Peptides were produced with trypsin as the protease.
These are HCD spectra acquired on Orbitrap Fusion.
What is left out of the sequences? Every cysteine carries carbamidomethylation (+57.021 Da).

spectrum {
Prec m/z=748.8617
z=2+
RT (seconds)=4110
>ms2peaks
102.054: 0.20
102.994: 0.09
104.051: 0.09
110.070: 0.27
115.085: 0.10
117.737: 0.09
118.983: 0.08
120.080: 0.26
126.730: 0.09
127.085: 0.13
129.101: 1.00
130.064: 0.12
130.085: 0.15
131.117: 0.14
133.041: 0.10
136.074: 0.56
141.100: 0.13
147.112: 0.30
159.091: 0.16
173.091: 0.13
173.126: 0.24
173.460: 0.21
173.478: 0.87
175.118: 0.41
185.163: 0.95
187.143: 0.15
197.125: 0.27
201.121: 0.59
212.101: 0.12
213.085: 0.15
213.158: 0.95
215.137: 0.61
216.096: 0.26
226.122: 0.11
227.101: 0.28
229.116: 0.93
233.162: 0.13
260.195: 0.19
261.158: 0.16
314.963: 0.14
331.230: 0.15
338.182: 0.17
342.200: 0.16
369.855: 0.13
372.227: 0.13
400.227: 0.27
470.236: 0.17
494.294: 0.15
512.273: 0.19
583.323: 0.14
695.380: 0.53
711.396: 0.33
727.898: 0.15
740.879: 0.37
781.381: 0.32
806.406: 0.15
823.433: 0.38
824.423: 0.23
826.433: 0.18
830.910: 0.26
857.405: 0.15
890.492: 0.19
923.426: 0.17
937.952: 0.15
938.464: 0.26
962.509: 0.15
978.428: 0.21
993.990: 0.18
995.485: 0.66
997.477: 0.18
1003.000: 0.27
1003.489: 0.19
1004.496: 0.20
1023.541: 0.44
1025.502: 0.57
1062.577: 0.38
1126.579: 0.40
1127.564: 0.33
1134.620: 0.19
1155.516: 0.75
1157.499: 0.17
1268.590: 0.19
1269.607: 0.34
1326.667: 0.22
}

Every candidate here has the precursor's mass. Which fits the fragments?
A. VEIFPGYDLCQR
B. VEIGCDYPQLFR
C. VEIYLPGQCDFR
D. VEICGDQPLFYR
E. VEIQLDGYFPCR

Option D, VEICGDQPLFYR. For the b and y ions, the match counts are 6 for A, 7 for B, 5 for C, 10 for D and 5 for E.

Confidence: 99%
Fragment ions:
imm(E)	102.054
imm(F)	120.080
imm(C(cam))	133.041
imm(Y)	136.074
y1	175.118
a2	201.121
b2	229.116
y2	338.182
b3	342.200
y5	695.380
y6-17	806.406
y6	823.433
y7	938.464
y8	995.485
y9	1155.516
y10	1268.590